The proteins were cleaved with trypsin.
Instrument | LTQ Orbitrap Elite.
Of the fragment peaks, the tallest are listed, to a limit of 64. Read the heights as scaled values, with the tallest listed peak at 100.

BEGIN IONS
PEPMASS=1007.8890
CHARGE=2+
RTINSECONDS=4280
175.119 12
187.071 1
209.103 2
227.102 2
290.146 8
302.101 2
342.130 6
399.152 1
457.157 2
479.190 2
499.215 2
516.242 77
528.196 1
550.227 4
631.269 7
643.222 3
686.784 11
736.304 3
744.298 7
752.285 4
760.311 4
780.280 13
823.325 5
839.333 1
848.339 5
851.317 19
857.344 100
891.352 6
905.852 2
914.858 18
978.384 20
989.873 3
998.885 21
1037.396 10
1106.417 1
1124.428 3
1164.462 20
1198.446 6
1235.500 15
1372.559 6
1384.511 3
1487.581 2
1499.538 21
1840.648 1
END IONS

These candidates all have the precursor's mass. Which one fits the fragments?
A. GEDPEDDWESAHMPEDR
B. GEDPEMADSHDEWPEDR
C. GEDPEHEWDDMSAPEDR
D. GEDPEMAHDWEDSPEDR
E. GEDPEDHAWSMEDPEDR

E. Matched b and y ions stand at 16 for A, 13 for B, 13 for C, 13 for D and 27 for E.

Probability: 0.99
Ions assigned:
  175.119 y1
  187.071 b2
  209.103 int. HA
  227.102 int. PE
  290.146 y2
  302.101 b3
  342.130 int. EDP
  399.152 b4
  457.157 int. DPED
  479.190 int. PEDH
  499.215 y4-NH3
  516.242 y4
  528.196 b5
  550.227 int. PEDHA
  631.269 y5
  643.222 b6
  686.784 y11(2+)
  736.304 int. PEDHAW
  744.298 y12(2+)
  752.285 a7
  760.311 y6
  780.280 b7
  823.325 a8
  848.339 y14-H2O(2+)
  851.317 b8
  857.344 y14(2+)
  891.352 y7
  905.852 y15-H2O(2+)
  914.858 y15(2+)
  978.384 y8
  998.885 parent-H2O(2+)
  1037.396 b9
  1106.417 b10-H2O
  1124.428 b10
  1164.462 y9
  1235.500 y10
  1372.559 y11
  1384.511 b12
  1487.581 y12
  1499.538 b13
  1840.648 b16